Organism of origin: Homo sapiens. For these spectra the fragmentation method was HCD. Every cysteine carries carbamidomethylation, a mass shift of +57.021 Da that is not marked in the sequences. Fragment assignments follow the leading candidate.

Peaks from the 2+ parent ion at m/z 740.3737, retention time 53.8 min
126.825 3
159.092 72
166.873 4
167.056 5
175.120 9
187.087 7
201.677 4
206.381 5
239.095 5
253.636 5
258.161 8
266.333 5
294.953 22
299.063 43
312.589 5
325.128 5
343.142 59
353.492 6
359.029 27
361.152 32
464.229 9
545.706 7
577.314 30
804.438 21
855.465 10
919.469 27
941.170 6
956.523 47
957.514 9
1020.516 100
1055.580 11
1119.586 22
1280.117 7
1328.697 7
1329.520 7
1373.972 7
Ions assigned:
- 175.120: y1 +R
- 464.229: y4 +AM[Oxidation]A
- 577.314: y5 +L
- 804.438: y7 +NI
- 919.469: y8 +D
- 1020.516: y9 +T
- 1119.586: y10 +V
- 361.152: b3 +SSW
- 855.465: y8-CH4SO
- 956.523: y9-CH4SO
- 1055.580: y10-CH4SO
- 1328.697: y12-CH4SO
- 343.142: b3-H2O
- 159.092: imm(W)
Match: SSWVTDNILAM[Oxidation]AR, probability 99%
Precursor error: +9.5 ppm
Matched intensity: 69%
From protein: Protein tyrosine phosphatase domain-containing protein 1 (PTPDC1, A2A3K4)
Residues: 83-95
Species: Homo sapiens
Measured neutral mass: 1478.733 Da
Stretches of unproven order: S1-W3, N7-I8, A10-A12